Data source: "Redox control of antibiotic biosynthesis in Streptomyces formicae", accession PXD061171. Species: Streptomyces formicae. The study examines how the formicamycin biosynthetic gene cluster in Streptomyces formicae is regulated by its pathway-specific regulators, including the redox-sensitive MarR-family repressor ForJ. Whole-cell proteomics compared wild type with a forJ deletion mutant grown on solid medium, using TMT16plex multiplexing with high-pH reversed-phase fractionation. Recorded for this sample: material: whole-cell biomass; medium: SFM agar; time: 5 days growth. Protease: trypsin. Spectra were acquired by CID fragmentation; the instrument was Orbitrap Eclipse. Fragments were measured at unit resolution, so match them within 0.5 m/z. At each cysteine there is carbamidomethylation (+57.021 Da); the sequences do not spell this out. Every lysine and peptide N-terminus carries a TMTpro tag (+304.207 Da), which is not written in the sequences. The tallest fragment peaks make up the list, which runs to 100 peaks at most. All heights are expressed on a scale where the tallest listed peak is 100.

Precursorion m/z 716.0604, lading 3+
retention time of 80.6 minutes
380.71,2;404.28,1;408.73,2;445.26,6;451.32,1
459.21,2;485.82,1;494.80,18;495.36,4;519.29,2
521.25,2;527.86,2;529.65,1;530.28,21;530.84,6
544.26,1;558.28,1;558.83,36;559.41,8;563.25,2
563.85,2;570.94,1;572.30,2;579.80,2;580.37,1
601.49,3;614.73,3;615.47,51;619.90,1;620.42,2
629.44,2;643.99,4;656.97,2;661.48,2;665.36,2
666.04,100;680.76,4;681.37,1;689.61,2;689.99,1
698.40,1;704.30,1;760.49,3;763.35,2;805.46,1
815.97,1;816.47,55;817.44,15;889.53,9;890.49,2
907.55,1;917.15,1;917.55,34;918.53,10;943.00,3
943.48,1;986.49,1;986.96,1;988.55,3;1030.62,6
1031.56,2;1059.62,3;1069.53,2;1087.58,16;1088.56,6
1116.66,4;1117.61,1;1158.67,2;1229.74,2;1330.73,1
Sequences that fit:
#1 IADGVEVAGITPSLDAASR (99%)
Calculated mass: 2145.1602 Da | Precursor error: -0.4 ppm | Bond coverage: 9 of 18 | Species: Streptomyces formicae | Observed mass: 2145.159 Da
Ions assigned: 494.80 b7 2+ | 519.29 y5 | 530.28 b8 2+ | 558.83 b9 2+ | 615.47 b10 2+ | 656.97 b11-H2O 2+ | 666.04 b11 2+ | 760.49 b5 | 816.47 y8 | 817.44 y8 M+1 | 889.53 b6 | 890.49 b6 M+1 | 917.55 y9 | 918.53 y9 M+1 | 943.00 b17 2+ | 988.55 b7 | 1030.62 y10 | 1031.56 y10 M+1 | 1059.62 b8 | 1087.58 y11 | 1088.56 y11 M+1 | 1116.66 b9 | 1117.61 b9 M+1 | 1158.67 y12 | 1229.74 b10